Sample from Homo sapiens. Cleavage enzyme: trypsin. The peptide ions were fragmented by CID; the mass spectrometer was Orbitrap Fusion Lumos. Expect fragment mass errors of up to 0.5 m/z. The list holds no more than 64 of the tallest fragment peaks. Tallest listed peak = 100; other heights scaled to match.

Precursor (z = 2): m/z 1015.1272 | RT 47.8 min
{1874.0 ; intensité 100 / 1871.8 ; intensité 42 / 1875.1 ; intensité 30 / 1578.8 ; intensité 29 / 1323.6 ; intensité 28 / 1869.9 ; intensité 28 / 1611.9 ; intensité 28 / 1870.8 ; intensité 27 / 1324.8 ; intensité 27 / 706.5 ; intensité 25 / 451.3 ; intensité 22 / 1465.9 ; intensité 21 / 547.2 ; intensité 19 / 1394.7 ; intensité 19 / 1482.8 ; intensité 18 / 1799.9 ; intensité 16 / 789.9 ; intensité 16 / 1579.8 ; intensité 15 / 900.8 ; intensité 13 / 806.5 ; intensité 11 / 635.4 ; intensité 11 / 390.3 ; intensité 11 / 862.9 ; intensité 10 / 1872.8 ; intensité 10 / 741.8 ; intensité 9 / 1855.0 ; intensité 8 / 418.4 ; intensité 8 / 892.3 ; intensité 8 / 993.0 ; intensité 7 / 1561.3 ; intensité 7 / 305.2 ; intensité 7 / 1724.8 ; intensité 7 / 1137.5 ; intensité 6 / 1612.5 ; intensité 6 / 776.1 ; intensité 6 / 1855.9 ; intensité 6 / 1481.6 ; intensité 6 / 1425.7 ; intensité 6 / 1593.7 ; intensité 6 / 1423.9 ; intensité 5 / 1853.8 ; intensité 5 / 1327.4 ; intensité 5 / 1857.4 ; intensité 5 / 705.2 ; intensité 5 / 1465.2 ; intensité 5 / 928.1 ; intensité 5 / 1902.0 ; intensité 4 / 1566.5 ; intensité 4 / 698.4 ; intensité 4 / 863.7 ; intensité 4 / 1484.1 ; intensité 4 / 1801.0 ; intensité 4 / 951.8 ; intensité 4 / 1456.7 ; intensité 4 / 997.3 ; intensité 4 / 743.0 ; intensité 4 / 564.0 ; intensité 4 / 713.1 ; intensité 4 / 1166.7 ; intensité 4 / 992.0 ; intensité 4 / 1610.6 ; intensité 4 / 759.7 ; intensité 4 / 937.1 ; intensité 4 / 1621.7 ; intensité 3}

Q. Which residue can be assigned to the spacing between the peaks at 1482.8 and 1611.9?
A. Subtraction gives 129.1, which matches the residue mass of glutamate (E) (129.0).

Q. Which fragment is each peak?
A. 451.3 = y1+ +K[TMTpro] | 635.4 = y3+ +AL | 706.5 = y4+ +A | 892.3 = y6+ +GE | 1425.7 = y8+ +TK[TMTpro] | 1482.8 = y9+ +G | 741.8 = y9++ | 1611.9 = y10+ +E | 806.5 = y10++ | 547.2 = b2+ +[TMTpro]-IE | 705.2 = b4+ +GT | 1137.5 = b5+ +K[TMTpro] | 1323.6 = b7+ +GE | 1394.7 = b8+ +A | 1465.9 = b9+ +A | 1578.8 = b10+ +L | 789.9 = b10++ | 1593.7 = y10-H2O+ | 390.3 = a1+ | 1166.7 = a6+ | 1579.8 = b10+ 13C

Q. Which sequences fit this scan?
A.
#1 [TMTpro]-IEGTK[TMTpro]GEAALK[TMTpro] (99%)

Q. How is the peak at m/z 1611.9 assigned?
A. The signal at m/z 1611.9 is annotated y10+: the last 10 residues (EGTKGEAALK), charge 1+.

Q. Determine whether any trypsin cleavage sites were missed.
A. The enzyme failed to cut after K5, giving a count of 1.